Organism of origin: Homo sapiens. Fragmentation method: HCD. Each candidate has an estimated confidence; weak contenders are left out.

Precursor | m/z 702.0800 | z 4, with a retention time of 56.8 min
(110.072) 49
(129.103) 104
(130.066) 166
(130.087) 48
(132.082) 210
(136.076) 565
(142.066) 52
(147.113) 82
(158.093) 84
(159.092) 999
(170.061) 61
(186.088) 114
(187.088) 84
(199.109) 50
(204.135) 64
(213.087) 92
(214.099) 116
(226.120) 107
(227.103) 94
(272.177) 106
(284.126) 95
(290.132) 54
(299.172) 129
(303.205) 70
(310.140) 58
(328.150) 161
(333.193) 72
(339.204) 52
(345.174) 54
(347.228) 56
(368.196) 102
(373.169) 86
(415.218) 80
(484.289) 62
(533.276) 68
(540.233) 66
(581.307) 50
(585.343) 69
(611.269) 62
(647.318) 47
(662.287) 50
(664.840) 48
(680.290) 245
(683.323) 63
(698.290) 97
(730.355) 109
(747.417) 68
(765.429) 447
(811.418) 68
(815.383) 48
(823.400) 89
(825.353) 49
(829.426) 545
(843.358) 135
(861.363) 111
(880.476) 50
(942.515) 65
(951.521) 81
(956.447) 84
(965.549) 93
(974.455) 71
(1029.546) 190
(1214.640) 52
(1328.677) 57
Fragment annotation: immonium W at 159.09 | immonium Y at 136.08 | y7 at 829.43 | y7-CH4SO at 765.43 | b7-H2O at 680.29 | y9 at 1029.55 | b3 at 328.15 | b8-H2O at 843.36 | int(GQ) at 186.09 | b8 at 861.36 | y13²⁺ at 730.36 | y1-H2O at 129.10 | b7 at 698.29 | int(PDA) at 284.13 | b2 at 227.10 | y9-CH4SO at 965.55 | int(PD) at 213.09 | y14²⁺ at 823.40 | int(WW) at 373.17 | b9-H2O at 956.45 | int(GQ-CO) at 158.09 | y1 at 147.11 | y7²⁺ at 415.22 | b9 at 974.46 | y5 at 585.34 | y7-H2O at 811.42 | b5 at 540.23 | y8 at 942.52 | int(PM[Oxidation]THSL) at 683.32 | b6 at 611.27 | y4 at 484.29 | b3-H2O at 310.14 | y12 at 1328.68 | y3 at 347.23 | int(WW-CO) at 345.17 | y11 at 1214.64 | a2 at 199.11 | immonium H at 110.07 | y12²⁺ at 664.84 | y1-NH3 at 130.09
Interpretation: PETPDASYLWWMNGQSLPM[Oxidation]THSLK, firm, 99%
Formula: C126H185N31O38S2
Theoretical neutral mass: 2804.2938 Da
Explained intensity: 74%
Protein match: Pregnancy-specific beta-1-glycoprotein 1 (PSG1, P11464)
Location: 171-194
Organism: Homo sapiens
Precursor neutral mass: 2804.291 Da
Order taken from the database: P1-E2, P4-D5, G14-Q15, P18-M19, S22-L23